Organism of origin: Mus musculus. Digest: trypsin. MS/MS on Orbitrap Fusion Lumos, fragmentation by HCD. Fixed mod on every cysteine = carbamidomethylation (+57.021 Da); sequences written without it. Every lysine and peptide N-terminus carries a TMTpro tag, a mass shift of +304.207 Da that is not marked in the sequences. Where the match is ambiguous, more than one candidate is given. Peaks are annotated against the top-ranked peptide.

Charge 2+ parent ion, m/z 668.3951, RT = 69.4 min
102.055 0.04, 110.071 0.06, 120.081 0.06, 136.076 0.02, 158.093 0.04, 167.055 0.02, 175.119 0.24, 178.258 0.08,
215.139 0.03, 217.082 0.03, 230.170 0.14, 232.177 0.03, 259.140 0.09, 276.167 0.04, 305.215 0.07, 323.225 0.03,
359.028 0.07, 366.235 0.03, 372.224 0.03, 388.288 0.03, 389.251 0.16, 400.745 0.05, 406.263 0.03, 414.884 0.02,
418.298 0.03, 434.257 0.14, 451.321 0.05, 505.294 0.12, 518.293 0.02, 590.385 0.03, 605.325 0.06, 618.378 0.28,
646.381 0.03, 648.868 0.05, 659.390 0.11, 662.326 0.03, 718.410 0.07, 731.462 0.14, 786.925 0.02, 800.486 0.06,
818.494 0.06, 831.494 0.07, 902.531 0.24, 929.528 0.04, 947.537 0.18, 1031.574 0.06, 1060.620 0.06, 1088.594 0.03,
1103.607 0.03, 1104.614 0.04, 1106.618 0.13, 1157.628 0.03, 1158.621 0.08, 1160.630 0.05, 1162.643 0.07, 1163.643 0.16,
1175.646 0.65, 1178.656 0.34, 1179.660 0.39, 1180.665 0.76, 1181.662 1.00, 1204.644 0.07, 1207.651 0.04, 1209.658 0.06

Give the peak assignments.
y1 +R 175.119
y2 +T 276.167
y3 +L 389.251
y4 +Q[Deamidated] 518.293
y5 +S 605.325
y6 +I 718.410
y7 +L 831.494
y8 +A 902.531
b1 +E 434.257
b2 +A 505.294
b3 +L 618.378
b4 +I 731.462
b5 +S 818.494
b6 +Q[Deamidated] 947.537
b7 +L 1060.620
y1-17 158.093
y2-17 259.140
y3-17 372.224
b5-18 800.486
b6-18 929.528
a1 406.263
a3 590.385
prec-18^2 659.390
immonium E 102.055
cleaved tag 305.215

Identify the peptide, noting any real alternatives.
EALISQ[Deamidated]LTR (99%)

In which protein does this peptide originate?
Myosin-6 (Myh6, Q02566), residues 1297 to 1305 (other genes whose proteins hold it: 1).